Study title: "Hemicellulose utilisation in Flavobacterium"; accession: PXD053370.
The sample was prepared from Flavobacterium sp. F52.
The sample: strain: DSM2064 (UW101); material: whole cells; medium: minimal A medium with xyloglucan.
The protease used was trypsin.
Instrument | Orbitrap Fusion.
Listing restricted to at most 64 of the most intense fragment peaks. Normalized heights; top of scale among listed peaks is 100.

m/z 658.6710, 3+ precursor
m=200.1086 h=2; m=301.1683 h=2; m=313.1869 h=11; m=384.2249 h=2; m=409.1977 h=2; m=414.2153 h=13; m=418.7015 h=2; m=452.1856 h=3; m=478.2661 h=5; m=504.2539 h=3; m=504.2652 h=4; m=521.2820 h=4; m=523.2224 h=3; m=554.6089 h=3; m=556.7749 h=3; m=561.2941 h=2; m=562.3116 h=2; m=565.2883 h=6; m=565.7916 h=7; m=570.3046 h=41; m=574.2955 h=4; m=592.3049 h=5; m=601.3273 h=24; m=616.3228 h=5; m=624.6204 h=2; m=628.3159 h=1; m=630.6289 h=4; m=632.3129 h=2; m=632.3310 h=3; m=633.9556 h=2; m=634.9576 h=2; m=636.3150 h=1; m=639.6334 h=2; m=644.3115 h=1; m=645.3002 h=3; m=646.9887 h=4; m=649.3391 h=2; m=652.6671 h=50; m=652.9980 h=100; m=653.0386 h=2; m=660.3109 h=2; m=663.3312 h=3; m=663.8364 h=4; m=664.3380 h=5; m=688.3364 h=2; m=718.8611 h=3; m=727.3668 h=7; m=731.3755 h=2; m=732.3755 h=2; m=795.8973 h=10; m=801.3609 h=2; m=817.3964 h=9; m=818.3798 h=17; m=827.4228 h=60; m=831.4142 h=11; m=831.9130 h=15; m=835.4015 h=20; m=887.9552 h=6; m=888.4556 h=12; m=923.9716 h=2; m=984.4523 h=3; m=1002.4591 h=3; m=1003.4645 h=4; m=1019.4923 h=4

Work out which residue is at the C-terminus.
Arginine, written R.

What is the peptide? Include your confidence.
QAIAHQADPSKPEPEVTR
Probability correct: 0.99
Other contenders: none in contention

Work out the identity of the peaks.
301.1683 [y5^2] | 313.1869 [b3] | 384.2249 [b4] | 409.1977 [b8-18^2] | 414.2153 [y7^2] | 452.1856 [internal-HQAD] | 478.2661 [y8^2] | 504.2539 [b5-17] | 521.2820 [b5] | 554.6089 [y15^3] | 561.2941 [y10-18^2] | 565.2883 [b11-18^2] | 565.7916 [b11-18^2+i] | 570.3046 [y10^2] | 574.2955 [b11^2] | 592.3049 [y16^3] | 601.3273 [y5] | 632.3129 [b6-17] | 649.3391 [b6] | 652.6671 [parent-18^3] | 652.9980 [parent-17^3] | 663.3312 [y12^2] | 718.8611 [y13-17^2] | 727.3668 [y13^2] | 795.8973 [y14^2] | 817.3964 [b8-18] | 818.3798 [b8-17] | 827.4228 [y7] | 831.4142 [y15^2] | 831.9130 [y15^2+i] | 835.4015 [b8] | 887.9552 [y16^2] | 888.4556 [y16^2+i] | 1002.4591 [b10-17] | 1003.4645 [b10-17+i] | 1019.4923 [b10]